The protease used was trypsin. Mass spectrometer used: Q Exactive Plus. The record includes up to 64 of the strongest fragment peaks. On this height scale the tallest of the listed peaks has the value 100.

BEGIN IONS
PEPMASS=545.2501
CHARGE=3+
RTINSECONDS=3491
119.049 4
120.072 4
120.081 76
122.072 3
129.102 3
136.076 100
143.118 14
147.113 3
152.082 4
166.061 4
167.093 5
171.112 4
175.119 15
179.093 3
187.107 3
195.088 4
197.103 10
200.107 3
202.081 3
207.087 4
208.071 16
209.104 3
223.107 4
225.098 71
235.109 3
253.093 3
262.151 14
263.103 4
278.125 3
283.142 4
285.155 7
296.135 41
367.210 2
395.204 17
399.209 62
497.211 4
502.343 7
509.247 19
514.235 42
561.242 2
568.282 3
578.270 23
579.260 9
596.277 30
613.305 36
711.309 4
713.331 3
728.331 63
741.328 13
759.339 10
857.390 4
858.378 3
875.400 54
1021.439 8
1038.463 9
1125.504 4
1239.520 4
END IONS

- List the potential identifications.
  SHAVNSYFDVDHSR, probability 99%

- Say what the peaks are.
  Imm-F (120.081), Imm-Y (136.076), internal-AV-CO (143.118), internal-AV (171.112), y1+ (175.119), a2+ (197.103), y3++ (200.107), internal-NS (202.081), b2-H2O+ (207.087), internal-HA (209.104), b2+ (225.098), internal-FD-CO (235.109), internal-DH (253.093), y2+ (262.151), internal-FD (263.103), b3-H2O+ (278.125), internal-AVN (285.155), b3+ (296.135), a4+ (367.210), b4+ (395.204), y3+ (399.209), y4-NH3+ (497.211), b5+ (509.247), y4+ (514.235), a6+ (568.282), b6-H2O+ (578.270), b6+ (596.277), y5+ (613.305), y6-NH3+ (711.309), y6+ (728.331), b7-H2O+ (741.328), b7+ (759.339), y7-H2O+ (857.390), y7-NH3+ (858.378), y7+ (875.400), b9+ (1021.439), y8+ (1038.463), y9+ (1125.504)